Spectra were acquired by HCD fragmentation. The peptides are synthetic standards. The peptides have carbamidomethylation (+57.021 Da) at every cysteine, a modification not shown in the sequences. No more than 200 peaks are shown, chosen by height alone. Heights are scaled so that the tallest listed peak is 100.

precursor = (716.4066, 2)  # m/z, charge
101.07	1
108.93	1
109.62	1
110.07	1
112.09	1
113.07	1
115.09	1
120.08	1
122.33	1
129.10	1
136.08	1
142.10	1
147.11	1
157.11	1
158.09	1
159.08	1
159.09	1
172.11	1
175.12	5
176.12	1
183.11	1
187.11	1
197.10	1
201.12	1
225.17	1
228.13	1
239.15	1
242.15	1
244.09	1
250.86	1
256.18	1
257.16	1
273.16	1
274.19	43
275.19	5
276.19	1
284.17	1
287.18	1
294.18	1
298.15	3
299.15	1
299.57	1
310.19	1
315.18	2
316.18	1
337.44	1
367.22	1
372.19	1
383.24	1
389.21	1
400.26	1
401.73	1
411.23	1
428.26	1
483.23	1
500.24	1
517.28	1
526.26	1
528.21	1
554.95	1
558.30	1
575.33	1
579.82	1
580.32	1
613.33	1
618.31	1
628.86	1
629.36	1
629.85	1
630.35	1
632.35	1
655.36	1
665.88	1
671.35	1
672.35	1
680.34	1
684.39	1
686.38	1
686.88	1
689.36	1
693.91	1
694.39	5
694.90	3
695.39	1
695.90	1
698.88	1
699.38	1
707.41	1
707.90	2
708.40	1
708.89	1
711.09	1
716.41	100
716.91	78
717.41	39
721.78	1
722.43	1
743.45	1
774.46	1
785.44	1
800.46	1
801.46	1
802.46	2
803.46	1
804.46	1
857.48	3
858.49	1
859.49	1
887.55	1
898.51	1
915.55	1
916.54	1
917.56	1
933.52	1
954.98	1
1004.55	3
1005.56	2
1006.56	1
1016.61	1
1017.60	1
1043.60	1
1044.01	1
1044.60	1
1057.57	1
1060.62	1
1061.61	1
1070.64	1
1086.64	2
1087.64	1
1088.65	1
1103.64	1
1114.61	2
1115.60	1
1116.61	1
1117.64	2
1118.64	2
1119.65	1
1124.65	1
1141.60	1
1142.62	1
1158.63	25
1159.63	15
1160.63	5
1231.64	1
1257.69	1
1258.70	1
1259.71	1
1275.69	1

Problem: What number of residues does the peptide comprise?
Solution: Number of residues: 13.

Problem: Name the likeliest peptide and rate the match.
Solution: TGRLFGGLIQDVR - near certain, 99%

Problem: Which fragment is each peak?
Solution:
- imm. Q, 101.07
- imm. R-NH3, 112.09
- imm. F, 120.08
- y1-H2O, 157.11
- y1-NH3, 158.09
- b2, 159.08
- y1, 175.12
- y1 iso1, 176.12
- int GGL, 228.13
- int IQ, 242.15
- int QD, 244.09
- y2-H2O, 256.18
- y2-NH3, 257.16
- y2, 274.19
- y2 iso1, 275.19
- y2 iso2, 276.19
- a3, 287.18
- b3-NH3, 298.15
- b3-NH3 iso1, 299.15
- b3, 315.18
- b3 iso1, 316.18
- y3-NH3, 372.19
- y3, 389.21
- a4, 400.26
- b8++, 401.73
- b4-NH3, 411.23
- b4, 428.26
- y4-NH3, 500.24
- y4, 517.28
- b5-NH3, 558.30
- b5, 575.33
- b11++, 579.82
- b11++ iso1, 580.32
- y5-NH3, 613.33
- y11-NH3++, 628.86
- y11-NH3++ iso1, 629.36
- y11-NH3++ iso2, 629.85
- b6, 632.35
- y12++, 665.88
- b7-NH3, 672.35
- b7, 689.36
- precursor-H2O++, 707.41
- precursor-NH3++, 707.90
- precursor-NH3++ iso1, 708.40
- precursor++, 716.41
- precursor++ iso1, 716.91
- precursor++ iso2, 717.41
- y6, 743.45
- a8, 774.46
- b8-NH3, 785.44
- y7, 800.46
- b8, 802.46
- b8 iso1, 803.46
- b8 iso2, 804.46
- y8, 857.48
- y8 iso1, 858.49
- y8 iso2, 859.49
- a9, 887.55
- b9-NH3, 898.51
- b9, 915.55
- y9, 1004.55
- y9 iso1, 1005.56
- y9 iso2, 1006.56
- b10, 1043.60
- b10 iso1, 1044.60
- y10, 1117.64
- y10 iso1, 1118.64
- y10 iso2, 1119.65
- b11-NH3, 1141.60
- b11, 1158.63
- b11 iso1, 1159.63
- b11 iso2, 1160.63
- b12, 1257.69
- b12 iso1, 1258.70

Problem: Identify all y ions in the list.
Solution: y1, y2, y3, y4, y6, y7, y8, y9, y10 and y12.

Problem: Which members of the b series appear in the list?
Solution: b2, b3, b4, b5, b6, b7, b8, b9, b10, b11 and b12.